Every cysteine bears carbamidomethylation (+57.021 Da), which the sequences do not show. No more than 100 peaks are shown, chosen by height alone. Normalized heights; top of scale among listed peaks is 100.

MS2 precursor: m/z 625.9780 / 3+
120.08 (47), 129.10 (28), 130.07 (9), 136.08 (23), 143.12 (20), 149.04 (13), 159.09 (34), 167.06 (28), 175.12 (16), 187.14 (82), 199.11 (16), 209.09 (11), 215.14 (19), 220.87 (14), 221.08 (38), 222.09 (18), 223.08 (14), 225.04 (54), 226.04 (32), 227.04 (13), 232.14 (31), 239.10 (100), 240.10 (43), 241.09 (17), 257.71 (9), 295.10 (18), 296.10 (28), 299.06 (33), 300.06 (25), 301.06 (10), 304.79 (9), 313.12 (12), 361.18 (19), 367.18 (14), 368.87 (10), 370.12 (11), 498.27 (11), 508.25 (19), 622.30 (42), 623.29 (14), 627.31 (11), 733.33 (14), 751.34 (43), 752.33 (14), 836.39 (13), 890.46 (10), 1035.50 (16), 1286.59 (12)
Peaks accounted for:
175.12	y1
232.14	y2
361.18	y3
508.25	y4
622.30	y5
751.34	y6
1035.50	y9
215.14	b2
733.33	y6-H2O
187.14	a2
498.27	int(LPTW)
627.31	int(PTWLE)
120.08	immonium F
159.09	immonium W
ID: TLPTWLEGNIENFEGR
Conf.: 0.99
Elemental formula: C84H126N22O27
Backbone bonds with an ion: 8 of 15
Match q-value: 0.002
Order not fixed by the main ion series: T1-L2, P3-E7, G8-I10

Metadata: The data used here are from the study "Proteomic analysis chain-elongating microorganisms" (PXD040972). Conditions of this sample: organism: Clostridium kluyveri-dominated enrichment culture; material: cell pellet; medium: mineral medium. Proteolysis: trypsin. Tandem mass spectra were obtained on Q Exactive by means of HCD fragmentation.